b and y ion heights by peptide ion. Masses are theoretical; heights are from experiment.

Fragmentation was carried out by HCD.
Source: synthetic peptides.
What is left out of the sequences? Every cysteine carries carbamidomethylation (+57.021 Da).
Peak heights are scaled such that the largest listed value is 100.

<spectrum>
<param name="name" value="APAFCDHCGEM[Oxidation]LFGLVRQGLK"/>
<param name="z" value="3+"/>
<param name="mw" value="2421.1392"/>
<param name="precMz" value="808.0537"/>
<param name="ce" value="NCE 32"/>
<msms>
<peak mz="147.113" int="24" ann="y1"/>
<peak mz="169.097" int="60" ann="b2"/>
<peak mz="240.134" int="33" ann="b3"/>
<peak mz="260.197" int="2" ann="y2"/>
<peak mz="317.218" int="3" ann="y3"/>
<peak mz="387.203" int="15" ann="b4"/>
<peak mz="435.780" int="9" ann="y8(2+)"/>
<peak mz="445.277" int="7" ann="y4"/>
<peak mz="509.314" int="20" ann="y9(2+)"/>
<peak mz="547.233" int="6" ann="b5"/>
<peak mz="565.856" int="3" ann="y10(2+)"/>
<peak mz="573.211" int="19" ann="b10(2+)"/>
<peak mz="601.378" int="17" ann="y5"/>
<peak mz="639.374" int="6" ann="y11(2+)"/>
<peak mz="646.728" int="55" ann="b11(2+)"/>
<peak mz="662.260" int="10" ann="b6"/>
<peak mz="700.446" int="29" ann="y6"/>
<peak mz="703.270" int="13" ann="b12(2+)"/>
<peak mz="732.406" int="6" ann="y13(2+)"/>
<peak mz="799.319" int="10" ann="b7"/>
<peak mz="805.315" int="2" ann="b14(2+)"/>
<peak mz="812.421" int="11" ann="y14(2+)"/>
<peak mz="870.552" int="100" ann="y8"/>
<peak mz="880.950" int="33" ann="y15(2+)"/>
<peak mz="938.464" int="17" ann="y16(2+)"/>
<peak mz="1017.620" int="58" ann="y9"/>
<peak mz="1018.479" int="19" ann="y17(2+)"/>
<peak mz="1081.982" int="3" ann="b19(2+)"/>
<peak mz="1092.013" int="22" ann="y18(2+)"/>
<peak mz="1127.532" int="39" ann="y19(2+)"/>
<peak mz="1130.704" int="13" ann="y10"/>
<peak mz="1138.524" int="7" ann="b20(2+)"/>
<peak mz="1145.414" int="10" ann="b10"/>
<peak mz="1292.449" int="3" ann="b11"/>
</msms>
</spectrum>

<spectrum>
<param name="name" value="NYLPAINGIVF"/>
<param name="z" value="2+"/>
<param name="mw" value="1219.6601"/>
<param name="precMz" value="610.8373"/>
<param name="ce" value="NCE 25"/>
<msms>
<peak mz="166.086" int="100" ann="y1"/>
<peak mz="265.155" int="44" ann="y2"/>
<peak mz="278.114" int="35" ann="b2"/>
<peak mz="391.198" int="39" ann="b3"/>
<peak mz="830.477" int="13" ann="y8"/>
<peak mz="843.436" int="35" ann="b8"/>
<peak mz="956.520" int="29" ann="b9"/>
<peak mz="1055.588" int="14" ann="b10"/>
</msms>
</spectrum>

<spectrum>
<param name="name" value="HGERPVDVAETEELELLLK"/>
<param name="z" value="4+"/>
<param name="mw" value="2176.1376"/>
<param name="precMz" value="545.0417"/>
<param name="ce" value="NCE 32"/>
<msms>
<peak mz="147.113" int="15" ann="y1"/>
<peak mz="195.088" int="2" ann="b2"/>
<peak mz="240.619" int="1" ann="b4(2+)"/>
<peak mz="243.686" int="1" ann="y4(2+)"/>
<peak mz="260.197" int="22" ann="y2"/>
<peak mz="324.130" int="1" ann="b3"/>
<peak mz="338.680" int="1" ann="b6(2+)"/>
<peak mz="364.749" int="5" ann="y6(2+)"/>
<peak mz="373.281" int="16" ann="y3"/>
<peak mz="396.193" int="33" ann="b7(2+)"/>
<peak mz="397.863" int="1" ann="b11(3+)"/>
<peak mz="445.728" int="40" ann="b8(2+)"/>
<peak mz="480.231" int="3" ann="b4"/>
<peak mz="481.246" int="82" ann="b9(2+)"/>
<peak mz="483.892" int="1" ann="b13(3+)"/>
<peak mz="486.365" int="22" ann="y4"/>
<peak mz="545.767" int="100" ann="b10(2+)"/>
<peak mz="596.291" int="40" ann="b11(2+)"/>
<peak mz="602.295" int="2" ann="b16(3+)"/>
<peak mz="615.408" int="39" ann="y5"/>
<peak mz="660.813" int="30" ann="b12(2+)"/>
<peak mz="676.353" int="2" ann="b6"/>
<peak mz="725.334" int="33" ann="b13(2+)"/>
<peak mz="728.492" int="35" ann="y6"/>
<peak mz="781.876" int="4" ann="b14(2+)"/>
<peak mz="791.379" int="9" ann="b7"/>
<peak mz="857.534" int="30" ann="y7"/>
<peak mz="890.448" int="8" ann="b8"/>
<peak mz="902.939" int="1" ann="b16(2+)"/>
<peak mz="961.485" int="10" ann="b9"/>
<peak mz="986.577" int="6" ann="y8"/>
<peak mz="1087.625" int="1" ann="y9"/>
<peak mz="1090.528" int="7" ann="b10"/>
</msms>
</spectrum>

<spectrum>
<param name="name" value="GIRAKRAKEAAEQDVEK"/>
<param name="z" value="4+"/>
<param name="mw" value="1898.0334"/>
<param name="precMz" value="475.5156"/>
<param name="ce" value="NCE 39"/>
<msms>
<peak mz="147.113" int="100" ann="y1"/>
<peak mz="171.113" int="6" ann="b2"/>
<peak mz="188.116" int="3" ann="y3(2+)"/>
<peak mz="245.629" int="1" ann="y4(2+)"/>
<peak mz="276.155" int="87" ann="y2"/>
<peak mz="294.531" int="4" ann="b8(3+)"/>
<peak mz="309.658" int="3" ann="y5(2+)"/>
<peak mz="327.214" int="17" ann="b3"/>
<peak mz="337.545" int="16" ann="b9(3+)"/>
<peak mz="341.727" int="15" ann="b6(2+)"/>
<peak mz="361.224" int="44" ann="b10(3+)"/>
<peak mz="375.224" int="63" ann="y3"/>
<peak mz="377.246" int="9" ann="b7(2+)"/>
<peak mz="384.904" int="34" ann="b11(3+)"/>
<peak mz="427.918" int="27" ann="b12(3+)"/>
<peak mz="441.293" int="49" ann="b8(2+)"/>
<peak mz="470.604" int="5" ann="b13(3+)"/>
<peak mz="490.251" int="74" ann="y4"/>
<peak mz="505.815" int="84" ann="b9(2+)"/>
<peak mz="508.946" int="13" ann="b14(3+)"/>
<peak mz="526.346" int="4" ann="b5"/>
<peak mz="541.333" int="95" ann="b10(2+)"/>
<peak mz="576.852" int="84" ann="b11(2+)"/>
<peak mz="618.309" int="23" ann="y5"/>
<peak mz="641.373" int="86" ann="b12(2+)"/>
<peak mz="705.402" int="8" ann="b13(2+)"/>
<peak mz="747.352" int="16" ann="y6"/>
<peak mz="753.484" int="4" ann="b7"/>
<peak mz="762.916" int="52" ann="b14(2+)"/>
<peak mz="812.450" int="2" ann="b15(2+)"/>
<peak mz="818.389" int="5" ann="y7"/>
</msms>
</spectrum>